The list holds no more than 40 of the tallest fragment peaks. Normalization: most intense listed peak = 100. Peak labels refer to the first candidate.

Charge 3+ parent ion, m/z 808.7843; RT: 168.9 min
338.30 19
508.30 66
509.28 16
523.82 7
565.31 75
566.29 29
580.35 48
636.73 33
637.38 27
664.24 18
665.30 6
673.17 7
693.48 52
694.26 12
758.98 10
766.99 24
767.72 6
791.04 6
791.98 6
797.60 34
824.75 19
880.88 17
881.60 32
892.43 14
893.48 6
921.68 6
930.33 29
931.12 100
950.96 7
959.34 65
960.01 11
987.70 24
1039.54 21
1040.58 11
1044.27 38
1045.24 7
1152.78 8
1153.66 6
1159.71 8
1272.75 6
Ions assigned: 338.30 (y2); 508.30 (y4); 509.28 (y4 13C); 523.82 (b8^2); 565.31 (y5); 566.29 (y5 13C); 580.35 (b9^2); 636.73 (b10^2); 664.24 (y6); 665.30 (y6 13C); 693.48 (b11^2); 766.99 (b12^2); 824.75 (b13^2); 880.88 (b14^2); 892.43 (y8); 893.48 (y8 13C); 921.68 (b15-18^2); 930.33 (b15^2); 959.34 (b16^2); 987.70 (b17^2); 1039.54 (y9); 1040.58 (y9 13C); 1044.27 (b18^2); 1152.78 (y10); 1153.66 (y10 13C); 1159.71 (b9); 1272.75 (b10)
Best hit: [TMT6plex]-SVQEGSTQLLLFDLVGGIYR, 90%
PTMs: a TMT 6/10/11-plex tag on the N-terminus
Elemental formula: C107[13C]4H179N26[15N]O33
Calculated monoisotopic mass: 2423.3263 Da
Precursor mass error: +2.0 ppm
Matched intensity: 72%
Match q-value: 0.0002
Measured neutral mass: 2423.331 Da
Residues whose order the peaks leave open: S1-Q8, Y19-R20

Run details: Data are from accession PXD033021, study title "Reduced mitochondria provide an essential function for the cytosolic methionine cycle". Species sampled: Paratrimastix pyriformis. Recorded for this sample: material: cells; tmt channels: differential centrifugation subcellular fractions (LOPIT). Proteins were cut into peptides with trypsin. Which instrument and fragmentation? Orbitrap Fusion and CID. Fragment m/z values are accurate only to about 0.5.